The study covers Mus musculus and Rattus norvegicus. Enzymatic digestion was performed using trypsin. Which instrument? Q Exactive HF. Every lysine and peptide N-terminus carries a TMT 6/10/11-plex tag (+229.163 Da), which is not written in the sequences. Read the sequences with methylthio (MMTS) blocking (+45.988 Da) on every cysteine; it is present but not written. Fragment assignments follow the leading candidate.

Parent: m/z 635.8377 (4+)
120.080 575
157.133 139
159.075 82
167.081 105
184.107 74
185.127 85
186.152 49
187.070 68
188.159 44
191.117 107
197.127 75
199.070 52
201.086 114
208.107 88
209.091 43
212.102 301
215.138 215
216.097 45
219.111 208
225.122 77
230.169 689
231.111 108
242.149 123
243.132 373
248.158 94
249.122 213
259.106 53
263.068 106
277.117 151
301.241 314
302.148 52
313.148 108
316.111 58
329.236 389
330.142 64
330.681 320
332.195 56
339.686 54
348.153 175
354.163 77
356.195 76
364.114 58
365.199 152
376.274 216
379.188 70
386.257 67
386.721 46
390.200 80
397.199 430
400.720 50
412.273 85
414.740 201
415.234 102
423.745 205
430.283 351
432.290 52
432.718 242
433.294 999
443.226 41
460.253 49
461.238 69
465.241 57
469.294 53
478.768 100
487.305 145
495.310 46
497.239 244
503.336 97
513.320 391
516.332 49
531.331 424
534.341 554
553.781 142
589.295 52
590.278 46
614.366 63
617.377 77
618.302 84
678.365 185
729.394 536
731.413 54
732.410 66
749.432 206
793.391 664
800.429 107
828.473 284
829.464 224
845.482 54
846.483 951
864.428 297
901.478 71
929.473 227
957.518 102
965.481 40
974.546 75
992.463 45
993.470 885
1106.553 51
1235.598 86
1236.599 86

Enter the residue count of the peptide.
The peptide has 19 residues.

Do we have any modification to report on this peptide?
Yes. Modification(s): oxidation on M4.

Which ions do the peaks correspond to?
* 376.274 = y1 +K
* 433.294 = y2 +G
* 534.341 = y3 +T
* 749.432 = y5 +NT
* 846.483 = y6 +P
* 423.745 = y6++
* 974.546 = y7 +Q
* 553.781 = y18++++
* 329.236 = b1 +V
* 430.283 = b2 +T
* 531.331 = b3 +T
* 678.365 = b4 +M(+15.99)
* 793.391 = b5 +D
* 864.428 = b6 +A
* 993.470 = b7 +E
* 1106.553 = b8 +L
* 1235.598 = b9 +E
* 516.332 = y3-H2O
* 617.377 = y4-H2O
* 731.413 = y5-H2O
* 732.410 = y5-NH3
* 828.473 = y6-H2O
* 829.464 = y6-NH3
* 414.740 = y6-H2O++
* 415.234 = y6-NH3++
* 957.518 = y7-NH3
* 478.768 = y7-H2O++
* 412.273 = b2-H2O
* 513.320 = b3-H2O
* 614.366 = b4-CH4SO
* 729.394 = b5-CH4SO
* 800.429 = b6-CH4SO
* 929.473 = b7-CH4SO
* 301.241 = a1
* 503.336 = a3
* 965.481 = a7
* 157.133 = int AI-CO
* 159.075 = int TG
* 184.107 = int PN-CO
* 185.127 = int AI
* 187.070 = int DA
* 191.117 = int FA-CO
* 201.086 = int AE
* 212.102 = int PN
* 215.138 = int EL-CO
* 216.097 = int NT
* 219.111 = int FA
* 225.122 = int EL-H2O
* 242.149 = int IQ
* 243.132 = int EL
* 249.122 = int EF-CO
* 259.106 = int EF-H2O
* 263.068 = int M(+15.99)D
* 277.117 = int EF
* 313.148 = int PNT
* 316.111 = int DAE
* 330.142 = int EFA-H2O
* 332.195 = int FAI
* 348.153 = int EFA
* 364.114 = int TM(+15.99)D
* 390.200 = int LEF
* 460.253 = int FAIQ
* 461.238 = int LEFA
* 120.080 = immonium F
* 230.169 = tag ion
* 1236.599 = b9 isotope

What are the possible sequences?
1. VTTM(+15.99)DAELEFAIQPNTTGK [99%]